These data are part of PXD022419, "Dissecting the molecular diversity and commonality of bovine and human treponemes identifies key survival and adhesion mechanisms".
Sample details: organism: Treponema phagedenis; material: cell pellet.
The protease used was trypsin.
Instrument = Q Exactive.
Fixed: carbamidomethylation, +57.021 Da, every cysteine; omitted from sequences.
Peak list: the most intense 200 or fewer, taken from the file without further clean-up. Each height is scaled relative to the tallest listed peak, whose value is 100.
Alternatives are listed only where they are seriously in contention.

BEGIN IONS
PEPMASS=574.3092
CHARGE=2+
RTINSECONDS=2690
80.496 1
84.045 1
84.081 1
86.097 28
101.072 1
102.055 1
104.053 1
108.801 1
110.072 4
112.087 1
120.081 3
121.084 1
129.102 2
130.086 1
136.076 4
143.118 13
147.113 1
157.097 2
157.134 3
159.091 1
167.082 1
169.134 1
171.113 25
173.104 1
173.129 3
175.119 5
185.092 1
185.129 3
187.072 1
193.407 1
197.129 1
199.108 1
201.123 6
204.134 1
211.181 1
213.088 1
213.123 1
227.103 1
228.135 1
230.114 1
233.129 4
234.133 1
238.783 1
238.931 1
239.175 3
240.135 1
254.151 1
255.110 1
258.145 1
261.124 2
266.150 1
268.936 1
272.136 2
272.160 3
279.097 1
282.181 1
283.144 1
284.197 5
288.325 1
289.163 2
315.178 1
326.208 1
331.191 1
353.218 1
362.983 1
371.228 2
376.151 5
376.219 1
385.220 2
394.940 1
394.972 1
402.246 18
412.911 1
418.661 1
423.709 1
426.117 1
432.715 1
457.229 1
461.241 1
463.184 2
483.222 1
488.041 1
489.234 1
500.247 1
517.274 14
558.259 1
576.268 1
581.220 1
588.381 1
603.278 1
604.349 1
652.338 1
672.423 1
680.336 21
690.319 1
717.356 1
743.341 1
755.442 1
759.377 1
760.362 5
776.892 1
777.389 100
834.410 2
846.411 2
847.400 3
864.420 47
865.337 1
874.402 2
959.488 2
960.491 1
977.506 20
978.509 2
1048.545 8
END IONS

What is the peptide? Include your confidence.
VALSPYDLNR
Confidence: 0.99

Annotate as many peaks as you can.
777.389 y6, 864.420 y7, 86.097 imm L/I, 171.113 b2, 680.336 y5, 977.506 y8, 402.246 y3, 517.274 y4, 143.118 a2, 1048.545 y9, 201.123 internal LS, 175.119 y1, 284.197 b3, 760.362 y6-NH3, 376.151 internal PYD, 136.076 imm Y, 233.129 internal PY-CO, 272.160 internal ALS, 173.129 internal LS-CO, 847.400 y7-NH3, 157.134 internal AL-CO, 185.129 internal AL, 272.136 y2-NH3, 371.228 b4, 978.509 y8 isotope, 463.184 internal SPYD, 157.097 internal SP-CO, 846.411 y7-H2O, 385.220 y3-NH3, 261.124 internal PY, 289.163 y2, 959.488 y8-H2O, 432.715 y7++, 254.151 internal ALS-H2O, 185.092 internal SP, 423.709 y7-H2O++, 960.491 y8-H2O isotope, 353.218 b4-H2O, 759.377 y6-H2O, 112.087 imm R-NH3, 461.241 internal LSPY, 489.234 internal PYDL, 500.247 y4-NH3, 167.082 internal SP-H2O, 603.278 internal PYDLN, 279.097 internal YD, 228.135 internal LN, 234.133 internal PY-CO isotope

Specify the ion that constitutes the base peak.
The identity of the m/z 777.389 peak is y6: the last 6 residues (PYDLNR), charge 1+.

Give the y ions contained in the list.
y1, y2, y3, y4, y5, y6, y7, y8 and y9.